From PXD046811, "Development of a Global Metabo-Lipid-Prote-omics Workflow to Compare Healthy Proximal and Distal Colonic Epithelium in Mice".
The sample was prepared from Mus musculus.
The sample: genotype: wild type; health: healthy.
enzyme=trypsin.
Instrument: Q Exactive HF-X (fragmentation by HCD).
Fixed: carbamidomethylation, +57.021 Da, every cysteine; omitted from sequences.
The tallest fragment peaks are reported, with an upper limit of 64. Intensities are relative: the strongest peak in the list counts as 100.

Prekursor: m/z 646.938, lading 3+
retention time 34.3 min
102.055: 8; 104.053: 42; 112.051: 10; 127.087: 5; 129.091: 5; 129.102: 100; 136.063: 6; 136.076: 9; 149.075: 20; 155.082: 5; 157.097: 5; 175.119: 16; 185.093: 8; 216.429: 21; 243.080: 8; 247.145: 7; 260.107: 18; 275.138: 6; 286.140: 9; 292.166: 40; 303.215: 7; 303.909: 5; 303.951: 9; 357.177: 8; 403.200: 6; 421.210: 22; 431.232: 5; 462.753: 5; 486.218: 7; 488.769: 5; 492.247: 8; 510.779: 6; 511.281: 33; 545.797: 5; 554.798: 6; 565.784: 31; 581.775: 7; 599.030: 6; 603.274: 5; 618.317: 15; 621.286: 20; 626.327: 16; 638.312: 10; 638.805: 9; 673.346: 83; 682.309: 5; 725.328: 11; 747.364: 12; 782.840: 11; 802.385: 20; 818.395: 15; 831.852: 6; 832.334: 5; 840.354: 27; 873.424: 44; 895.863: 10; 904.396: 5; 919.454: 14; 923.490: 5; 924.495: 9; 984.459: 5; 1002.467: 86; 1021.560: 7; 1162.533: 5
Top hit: MQN[Deamidated]DSAENETAEGEEKR (firm)
Mods: deamidation on N3
Calculated mass: 1937.7909 Da
Share of listed intensity explained: 24%
Bonds covered: 11 of 16
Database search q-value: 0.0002
Organism: Mus musculus
Neutral mass: 1937.792 Da
Peak assignments:
175.12 y_1
303.22 y_2
618.32 y_5
747.36 y_6
818.40 y_7
919.45 y_8
1162.53 y_10
581.78 y_10(2+)
725.33 y_13(2+)
782.84 y_14(2+)
840.35 y_15(2+)
904.40 y_16(2+)
260.11 b_2
831.85 y_15-NH3(2+)
895.86 y_16-NH3(2+)
243.08 b_2-NH3
102.06 immonium E
104.05 immonium M